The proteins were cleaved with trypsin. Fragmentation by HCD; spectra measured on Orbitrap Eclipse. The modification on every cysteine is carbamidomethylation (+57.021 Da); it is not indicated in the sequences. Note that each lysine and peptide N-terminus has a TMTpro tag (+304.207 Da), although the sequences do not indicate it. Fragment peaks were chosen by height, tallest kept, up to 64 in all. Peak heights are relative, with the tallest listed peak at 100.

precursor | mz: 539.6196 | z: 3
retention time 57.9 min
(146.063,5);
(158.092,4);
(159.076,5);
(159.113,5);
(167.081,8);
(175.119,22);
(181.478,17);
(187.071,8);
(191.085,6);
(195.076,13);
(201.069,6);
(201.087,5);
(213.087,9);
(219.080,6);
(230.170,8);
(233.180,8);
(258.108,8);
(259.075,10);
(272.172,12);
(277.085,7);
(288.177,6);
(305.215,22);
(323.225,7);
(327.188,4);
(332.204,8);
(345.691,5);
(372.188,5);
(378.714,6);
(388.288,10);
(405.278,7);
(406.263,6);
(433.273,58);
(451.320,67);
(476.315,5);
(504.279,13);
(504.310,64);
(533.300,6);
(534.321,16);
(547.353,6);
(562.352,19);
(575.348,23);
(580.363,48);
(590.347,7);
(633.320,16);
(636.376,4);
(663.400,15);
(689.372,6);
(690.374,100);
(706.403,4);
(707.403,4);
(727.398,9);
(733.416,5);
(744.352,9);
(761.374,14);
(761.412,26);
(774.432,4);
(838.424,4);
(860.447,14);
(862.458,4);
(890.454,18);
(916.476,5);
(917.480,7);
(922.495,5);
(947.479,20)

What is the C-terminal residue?
K (lysine).

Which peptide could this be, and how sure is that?
QAADAEM[+15.9949]EK (99%)

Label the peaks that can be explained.
int. AD-CO 159.076
int. AD 187.071
int. AE 201.087
int. AAD 258.108
int. EM[+15.9949]-H2O 259.075
int. EM[+15.9949] 277.085
cleaved tag 305.215
a1 405.278
b1 433.273
y1 451.320
a2 476.315
b2 504.310
a3 547.353
y2-H2O 562.352
b3 575.348
y2 580.363
y3-CH4SO 663.400
b4 690.374
y3 727.398
a5 733.416
b5 761.412
y4-H2O 838.424
a6 862.458
b6 890.454

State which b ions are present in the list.
b1, b2, b3, b4, b5 and b6.

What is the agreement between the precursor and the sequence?
Error -0.2 ppm vs. calculated m/z 539.6197.

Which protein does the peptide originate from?
Plectin (PLEC, Q15149, Homo sapiens), residues 2298 to 2306 (other genes whose proteins hold it: 1).